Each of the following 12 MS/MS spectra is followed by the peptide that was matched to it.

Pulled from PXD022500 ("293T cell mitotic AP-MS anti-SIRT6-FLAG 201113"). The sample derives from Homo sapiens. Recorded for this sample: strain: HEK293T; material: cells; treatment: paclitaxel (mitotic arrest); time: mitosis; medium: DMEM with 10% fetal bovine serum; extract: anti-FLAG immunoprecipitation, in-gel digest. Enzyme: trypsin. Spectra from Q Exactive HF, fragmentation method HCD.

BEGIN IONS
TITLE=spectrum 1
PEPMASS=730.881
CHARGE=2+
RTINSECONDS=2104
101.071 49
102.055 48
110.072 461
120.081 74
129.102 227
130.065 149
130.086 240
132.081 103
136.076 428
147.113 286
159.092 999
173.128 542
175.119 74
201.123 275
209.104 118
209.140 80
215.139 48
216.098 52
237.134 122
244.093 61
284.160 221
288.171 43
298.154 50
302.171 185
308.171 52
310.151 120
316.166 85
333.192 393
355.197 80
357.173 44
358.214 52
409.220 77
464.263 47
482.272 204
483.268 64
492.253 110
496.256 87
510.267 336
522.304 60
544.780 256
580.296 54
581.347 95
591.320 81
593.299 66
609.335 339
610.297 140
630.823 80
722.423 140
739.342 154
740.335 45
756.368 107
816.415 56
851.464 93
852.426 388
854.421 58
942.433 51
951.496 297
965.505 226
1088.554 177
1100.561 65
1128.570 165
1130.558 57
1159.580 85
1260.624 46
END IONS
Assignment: SLTAHVIENYWK (99%)
Share of listed intensity explained: 86%
From protein: Serine/threonine-protein phosphatase 4 regulatory subunit 3A (PPP4R3A, Q6IN85)
Position in protein: 615-626
Order taken from the database: S1-L2
Peak identities:
102.055  Imm-E
110.072  Imm-H
129.102  y1-H2O
130.086  y1-NH3
136.076  Imm-Y
147.113  y1
159.092  Imm-W
173.128  a2
201.123  b2
209.104  int AH
209.140  int HV-CO
215.139  int LT
216.098  int EN-CO
237.134  int HV
244.093  int EN
284.160  b3-H2O
302.171  b3
308.171  int AHV
310.151  int TAH
316.166  y2-NH3
333.192  y2
355.197  b4-H2O
409.220  int TAHV
482.272  a5
492.253  b5-H2O
496.256  y3
510.267  b5
544.780  y8^2
580.296  y9^2
591.320  b6-H2O
609.335  b6
610.297  y4
630.823  y10^2
722.423  b7
739.342  y5
851.464  b8
852.426  y6
951.496  y7
965.505  b9
1088.554  y8
1128.570  b10
1159.580  y9

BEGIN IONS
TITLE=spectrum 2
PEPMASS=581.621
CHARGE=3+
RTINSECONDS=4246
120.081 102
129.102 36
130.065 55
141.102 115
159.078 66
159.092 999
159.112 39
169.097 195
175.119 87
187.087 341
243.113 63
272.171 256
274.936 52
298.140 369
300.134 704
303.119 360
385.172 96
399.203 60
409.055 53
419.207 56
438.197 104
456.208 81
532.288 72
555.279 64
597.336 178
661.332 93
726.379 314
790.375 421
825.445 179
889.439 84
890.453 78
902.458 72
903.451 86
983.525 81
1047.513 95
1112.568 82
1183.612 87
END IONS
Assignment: [Acetyl]-AWVPAESAVEELM[Oxidation]PR (99%)
Share of listed intensity explained: 72%
From protein: Gem-associated protein 2 (GEMIN2, O14893)
Position in protein: 13-27
Order taken from the database: A1-W2, P4-E6, S7-A8
Peak identities:
141.102  int PA-CO
159.092  Imm-W
169.097  int PA
175.119  y1
272.171  y2
298.140  int PAE
300.134  b2
385.172  int PAES
399.203  b3
419.207  y3
456.208  int PAESA
532.288  y4
555.279  int PAESAV
597.336  y5-CH4SO
661.332  y5
726.379  y6-CH4SO
790.375  y6
825.445  y7-CH4SO
889.439  y7
1047.513  y9

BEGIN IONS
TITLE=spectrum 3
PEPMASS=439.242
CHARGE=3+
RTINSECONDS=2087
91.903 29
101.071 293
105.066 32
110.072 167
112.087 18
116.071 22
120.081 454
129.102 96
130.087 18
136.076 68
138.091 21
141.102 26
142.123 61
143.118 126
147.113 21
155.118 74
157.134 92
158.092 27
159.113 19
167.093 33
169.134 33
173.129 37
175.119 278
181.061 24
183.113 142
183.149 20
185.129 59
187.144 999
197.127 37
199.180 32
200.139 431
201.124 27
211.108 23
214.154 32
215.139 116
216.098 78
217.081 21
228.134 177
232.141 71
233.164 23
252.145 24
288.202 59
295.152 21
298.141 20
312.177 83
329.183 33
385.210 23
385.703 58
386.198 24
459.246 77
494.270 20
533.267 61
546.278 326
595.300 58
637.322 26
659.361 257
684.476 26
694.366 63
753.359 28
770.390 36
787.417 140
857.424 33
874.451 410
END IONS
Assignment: TLNLSQLSFHR (99%)
Share of listed intensity explained: 77%
From protein: Non-receptor tyrosine-protein kinase TYK2 (TYK2, P29597)
Position in protein: 573-583
Order taken from the database: T1-L2
Peak identities:
101.071  Imm-Q
110.072  Imm-H
112.087  Imm-R-NH3
120.081  Imm-F
158.092  y1-NH3
173.129  int LS-CO
175.119  y1
183.113  int LS-H2O
187.144  a2
197.127  b2-H2O
200.139  int LN-CO
201.124  int LS
215.139  b2
216.098  int SQ
228.134  int LN
295.152  y2-NH3
312.177  y2
329.183  b3
385.210  y6-H2O^2
385.703  y6-NH3^2
459.246  y3
494.270  y8^2
546.278  y4
659.361  y5
770.390  y6-NH3
787.417  y6
857.424  y7-NH3
874.451  y7

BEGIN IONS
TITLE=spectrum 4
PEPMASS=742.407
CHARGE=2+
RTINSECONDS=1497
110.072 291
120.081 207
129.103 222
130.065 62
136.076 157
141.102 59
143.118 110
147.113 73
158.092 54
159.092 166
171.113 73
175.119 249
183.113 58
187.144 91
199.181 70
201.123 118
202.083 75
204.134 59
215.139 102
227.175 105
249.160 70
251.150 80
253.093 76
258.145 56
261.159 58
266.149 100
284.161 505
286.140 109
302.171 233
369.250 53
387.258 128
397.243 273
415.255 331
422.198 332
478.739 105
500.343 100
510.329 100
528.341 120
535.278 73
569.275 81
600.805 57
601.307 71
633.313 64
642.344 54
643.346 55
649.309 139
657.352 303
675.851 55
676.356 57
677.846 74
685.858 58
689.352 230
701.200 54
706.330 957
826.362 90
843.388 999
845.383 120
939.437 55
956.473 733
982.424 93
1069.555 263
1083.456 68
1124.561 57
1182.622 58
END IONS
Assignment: LSTLILHGGGTVC[Carbamidomethyl]R (99%)
Share of listed intensity explained: 68%
From protein: Telomeric repeat-binding factor 2-interacting protein 1 (TERF2IP, Q9NYB0)
Position in protein: 42-55
Order taken from the database: G9-C13
Peak identities:
110.072  Imm-H
158.092  y1-NH3
175.119  y1
183.113  b2-H2O
187.144  int TL-CO
199.181  int LI-CO
201.123  b2
215.139  int TL
227.175  int LI
251.150  int LH
258.145  int GTV
284.161  b3-H2O
302.171  b3
387.258  a4
397.243  b4-H2O
415.255  b4
422.198  y8^2
478.739  y9^2
500.343  a5
510.329  b5-H2O
528.341  b5
535.278  y10^2
642.344  y12^2
649.309  y6
685.858  y13^2
706.330  y7
826.362  y8-NH3
843.388  y8
939.437  y9-NH3
956.473  y9
1069.555  y10

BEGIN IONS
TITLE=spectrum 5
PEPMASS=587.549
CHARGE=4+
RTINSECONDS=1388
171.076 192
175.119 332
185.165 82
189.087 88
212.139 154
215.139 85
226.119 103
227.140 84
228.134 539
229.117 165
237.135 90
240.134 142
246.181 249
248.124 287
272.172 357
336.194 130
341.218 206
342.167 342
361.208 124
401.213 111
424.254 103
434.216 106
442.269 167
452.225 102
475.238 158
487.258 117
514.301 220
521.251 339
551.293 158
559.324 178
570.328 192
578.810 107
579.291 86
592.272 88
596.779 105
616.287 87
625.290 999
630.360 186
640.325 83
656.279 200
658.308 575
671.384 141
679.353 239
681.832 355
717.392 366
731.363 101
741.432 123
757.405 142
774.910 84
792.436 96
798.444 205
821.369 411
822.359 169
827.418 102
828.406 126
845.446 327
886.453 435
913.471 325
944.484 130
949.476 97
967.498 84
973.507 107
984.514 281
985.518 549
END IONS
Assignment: LGTEKEVEVIGGADKYHSVC[Carbamidomethyl]R (99%)
Share of listed intensity explained: 44%
From protein: Thymidine kinase, cytosolic (TK1, P04183)
Position in protein: 166-186
Order taken from the database: L1-V7, G12-D14, V19-C20
Peak identities:
175.119  y1
228.134  int IGG
434.216  y3
475.238  y7^2
521.251  y4
596.779  y10^2
616.287  y11-H2O^2
625.290  y11^2
640.325  b6-H2O
658.308  y5
681.832  y12^2
731.363  y13^2
757.405  b7
821.369  y6
845.446  b16^2
886.453  b8
949.476  y7
967.498  b9-H2O
985.518  b9

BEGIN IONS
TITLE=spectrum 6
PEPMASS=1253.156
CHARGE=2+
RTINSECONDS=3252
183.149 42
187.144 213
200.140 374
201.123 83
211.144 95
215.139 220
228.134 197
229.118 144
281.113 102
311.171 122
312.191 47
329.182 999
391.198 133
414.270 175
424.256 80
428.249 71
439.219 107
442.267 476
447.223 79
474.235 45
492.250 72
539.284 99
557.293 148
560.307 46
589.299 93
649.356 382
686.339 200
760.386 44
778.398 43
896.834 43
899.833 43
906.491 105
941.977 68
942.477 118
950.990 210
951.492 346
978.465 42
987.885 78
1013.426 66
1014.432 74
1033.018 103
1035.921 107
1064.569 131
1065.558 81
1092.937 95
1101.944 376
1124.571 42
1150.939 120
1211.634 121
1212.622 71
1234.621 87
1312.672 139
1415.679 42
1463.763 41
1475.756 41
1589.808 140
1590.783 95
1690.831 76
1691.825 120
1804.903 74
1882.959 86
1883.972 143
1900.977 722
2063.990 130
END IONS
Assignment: TINLYPLTNYTFGTKEPLYEK (99%)
Share of listed intensity explained: 70%
From protein: Cleavage and polyadenylation specificity factor subunit 5 (NUDT21, O43809)
Position in protein: 36-56
Order taken from the database: T1-I2, P6-L7, G13-T14, P17-L18, Y19-K21
Peak identities:
183.149  int PL-CO
187.144  a2
200.140  int IN-CO
211.144  int PL
215.139  b2
228.134  int IN
311.171  b3-H2O
312.191  int PLT
329.182  b3
391.198  int NLY
414.270  a4
424.256  b4-H2O
439.219  y3
442.267  b4
492.250  int LTNY
589.299  int PLTNY
649.356  y5
760.386  y6-H2O
778.398  y6
906.491  y7
941.977  y16-H2O^2
942.477  y16-NH3^2
950.990  y16^2
951.492  y16^2 isotope
1064.569  y9
1211.634  y10
1312.672  y11
1475.756  y12
1589.808  y13
1690.831  y14
1691.825  y14 isotope
1882.959  y16-H2O
1883.972  y16-H2O isotope
1900.977  y16

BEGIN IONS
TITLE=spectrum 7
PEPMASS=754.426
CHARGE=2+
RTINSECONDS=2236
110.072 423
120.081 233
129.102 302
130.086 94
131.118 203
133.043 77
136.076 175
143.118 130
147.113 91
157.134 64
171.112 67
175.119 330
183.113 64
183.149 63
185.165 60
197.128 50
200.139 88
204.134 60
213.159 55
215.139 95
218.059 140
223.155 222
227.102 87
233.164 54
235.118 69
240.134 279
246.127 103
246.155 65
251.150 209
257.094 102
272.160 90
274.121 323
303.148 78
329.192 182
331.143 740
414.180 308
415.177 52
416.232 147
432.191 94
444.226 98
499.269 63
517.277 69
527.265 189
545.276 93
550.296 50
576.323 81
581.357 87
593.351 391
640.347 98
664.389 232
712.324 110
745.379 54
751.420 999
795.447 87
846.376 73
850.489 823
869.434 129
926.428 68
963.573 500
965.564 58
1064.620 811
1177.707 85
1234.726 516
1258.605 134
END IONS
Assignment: IC[Carbamidomethyl]GLTLVSAPHLAR (99%)
Share of listed intensity explained: 71%
Order taken from the database: I1-C2, P10-L12
Peak identities:
110.072  Imm-H
133.043  Imm-C(cam)
143.118  int GL-CO
171.112  int GL
175.119  y1
185.165  int LV-CO
197.128  int LT-H2O
213.159  int LV
215.139  int LT
218.059  int C[Carbamidomethyl]G
223.155  int HL-CO
235.118  int PH
246.127  a2
246.155  y2
251.150  int HL
272.160  int GLT
274.121  b2
303.148  a3
331.143  b3
416.232  a4
432.191  int C[Carbamidomethyl]GLT
444.226  b4
517.277  a5
527.265  b5-H2O
545.276  b5
576.323  y5-NH3
593.351  y5
640.347  b6-H2O
664.389  y6
751.420  y7
850.489  y8
963.573  y9
1064.620  y10
1177.707  y11
1234.726  y12

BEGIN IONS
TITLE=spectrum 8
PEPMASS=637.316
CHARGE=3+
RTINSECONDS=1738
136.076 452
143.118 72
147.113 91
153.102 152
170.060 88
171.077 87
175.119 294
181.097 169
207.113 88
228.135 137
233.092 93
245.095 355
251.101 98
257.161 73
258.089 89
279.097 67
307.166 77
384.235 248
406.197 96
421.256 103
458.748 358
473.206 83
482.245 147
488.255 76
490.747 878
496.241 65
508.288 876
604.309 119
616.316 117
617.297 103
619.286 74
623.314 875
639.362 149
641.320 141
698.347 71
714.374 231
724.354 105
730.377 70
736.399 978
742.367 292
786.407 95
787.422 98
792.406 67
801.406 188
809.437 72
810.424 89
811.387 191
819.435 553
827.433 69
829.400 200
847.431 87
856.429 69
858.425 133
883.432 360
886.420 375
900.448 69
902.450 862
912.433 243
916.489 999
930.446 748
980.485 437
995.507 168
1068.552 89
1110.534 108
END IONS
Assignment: VQRPC[Carbamidomethyl]TSTPM[Oxidation]IDSFVR (99%)
Share of listed intensity explained: 73%
From protein: Ubiquitin carboxyl-terminal hydrolase 10 (USP10, Q14694)
Position in protein: 452-467
Order taken from the database: V1-Q2, P4-C5, F14-V15
Peak identities:
175.119  y1
228.135  b2
245.095  int PM[Oxidation]
257.161  y2-NH3
258.089  int PC[Carbamidomethyl]
384.235  b3
406.197  b7-H2O^2
421.256  y3
458.748  y8-CH4SO^2
473.206  int PM[Oxidation]ID
490.747  y8^2
508.288  y4
623.314  y5
641.320  b5
714.374  a6
724.354  b6-H2O
736.399  y6
742.367  b6
801.406  a7
811.387  b7-H2O
819.435  y7-CH4SO
829.400  b7
883.432  y7
902.450  a8
912.433  b8-H2O
916.489  y8-CH4SO
930.446  b8
980.485  y8
1110.534  b10-CH4SO

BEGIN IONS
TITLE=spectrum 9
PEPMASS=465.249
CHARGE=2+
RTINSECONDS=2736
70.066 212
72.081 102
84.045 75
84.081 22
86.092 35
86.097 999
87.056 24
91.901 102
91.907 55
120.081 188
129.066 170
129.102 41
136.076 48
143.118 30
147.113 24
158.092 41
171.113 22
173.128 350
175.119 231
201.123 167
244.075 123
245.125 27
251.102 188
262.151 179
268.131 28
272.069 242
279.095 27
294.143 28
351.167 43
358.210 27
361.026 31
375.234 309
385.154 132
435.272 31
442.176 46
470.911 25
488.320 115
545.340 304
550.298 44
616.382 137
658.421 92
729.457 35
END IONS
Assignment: [Gln->pyro-Glu]-QC[Carbamidomethyl]LGLLSR (99%)
Share of listed intensity explained: 68%
From protein: Nuclear pore complex protein Nup205 (NUP205, Q92621)
Position in protein: 1714-1721
Order taken from the database: Q1-C2
Peak identities:
84.045  a1
86.097  Imm-L/I
143.118  int LG-CO
158.092  y1-NH3
171.113  int LG
173.128  int LS-CO
175.119  y1
201.123  int LS
244.075  a2
245.125  y2-NH3
262.151  y2
272.069  b2
358.210  y3-NH3
375.234  y3
385.154  b3
442.176  b4
488.320  y4
545.340  y5
658.421  y6

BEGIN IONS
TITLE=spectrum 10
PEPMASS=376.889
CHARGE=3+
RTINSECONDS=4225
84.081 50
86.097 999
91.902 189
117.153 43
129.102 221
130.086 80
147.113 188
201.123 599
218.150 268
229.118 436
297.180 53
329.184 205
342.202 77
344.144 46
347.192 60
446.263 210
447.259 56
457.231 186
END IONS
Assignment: DLLDLLVEAK (99%)
Share of listed intensity explained: 90%
Order taken from the database: D1-L2
Peak identities:
84.081  Imm-K-NH3
86.097  Imm-L/I
129.102  y1-H2O
130.086  y1-NH3
147.113  y1
201.123  a2
218.150  y2
229.118  b2
329.184  y3-H2O
342.202  b3
347.192  y3
446.263  y4
457.231  b4

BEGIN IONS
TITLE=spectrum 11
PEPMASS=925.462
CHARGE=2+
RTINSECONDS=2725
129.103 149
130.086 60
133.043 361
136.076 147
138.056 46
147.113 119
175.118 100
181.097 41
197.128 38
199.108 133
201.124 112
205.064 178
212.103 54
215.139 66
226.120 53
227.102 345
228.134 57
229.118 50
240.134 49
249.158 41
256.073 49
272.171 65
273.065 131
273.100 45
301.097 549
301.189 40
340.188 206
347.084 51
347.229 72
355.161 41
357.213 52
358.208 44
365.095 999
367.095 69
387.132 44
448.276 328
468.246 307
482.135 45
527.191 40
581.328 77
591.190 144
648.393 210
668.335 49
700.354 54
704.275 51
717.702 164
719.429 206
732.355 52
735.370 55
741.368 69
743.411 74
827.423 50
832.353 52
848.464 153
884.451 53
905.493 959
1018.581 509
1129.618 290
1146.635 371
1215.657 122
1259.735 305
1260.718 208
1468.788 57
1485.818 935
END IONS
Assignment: M[Oxidation]GC[Carbamidomethyl]PELQIGEASITSLK (99%)
Share of listed intensity explained: 76%
From protein: Transmembrane protein 209 (TMEM209, Q96SK2)
Position in protein: 365-381
Order taken from the database: M1-G2, P4-E5, G9-E10, S12-I13, S15-L16
Peak identities:
129.103  y1-H2O
130.086  y1-NH3
133.043  Imm-C(cam)
147.113  y1
197.128  int IT-H2O
199.108  int PE-CO
201.124  int SI
205.064  b2
215.139  int IT
227.102  int PE
301.097  b3-CH4SO
340.188  int PEL
347.084  b3-H2O
347.229  y3
365.095  b3
387.132  int C[Carbamidomethyl]PE
448.276  y4
468.246  int PELQ
527.191  b5-CH4SO
581.328  int PELQI
591.190  b5
648.393  y6
704.275  b6
719.429  y7
743.411  y14^2
905.493  y9
1018.581  y10
1129.618  y11-NH3
1146.635  y11
1468.788  y14-NH3
1485.818  y14

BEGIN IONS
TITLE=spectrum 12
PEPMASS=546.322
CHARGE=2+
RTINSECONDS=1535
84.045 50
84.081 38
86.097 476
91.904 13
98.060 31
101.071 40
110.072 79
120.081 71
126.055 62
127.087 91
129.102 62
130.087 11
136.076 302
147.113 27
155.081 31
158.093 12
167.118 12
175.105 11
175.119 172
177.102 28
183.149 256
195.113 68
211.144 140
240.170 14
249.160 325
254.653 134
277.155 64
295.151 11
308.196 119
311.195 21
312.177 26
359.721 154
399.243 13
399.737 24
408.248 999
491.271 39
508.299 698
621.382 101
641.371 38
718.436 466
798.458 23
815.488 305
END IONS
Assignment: YIPPIPVHR (99%)
Share of listed intensity explained: 90%
From protein: General transcription factor 3C polypeptide 1 (GTF3C1, Q12789)
Position in protein: 888-896
Order taken from the database: Y1-I2, P6-V7
Peak identities:
86.097  Imm-L/I
110.072  Imm-H
136.076  Imm-Y
158.093  y1-NH3
167.118  int PP-CO
175.119  y1
183.149  int IP-CO
195.113  int PP
211.144  int IP
249.160  a2
254.653  y4^2
277.155  b2
295.151  y2-NH3
308.196  int IPP
311.195  y5^2
312.177  y2
359.721  y6^2
399.737  y7-NH3^2
408.248  y7^2
491.271  y4-NH3
508.299  y4
621.382  y5
641.371  int PPIPVH
718.436  y6
798.458  y7-NH3
815.488  y7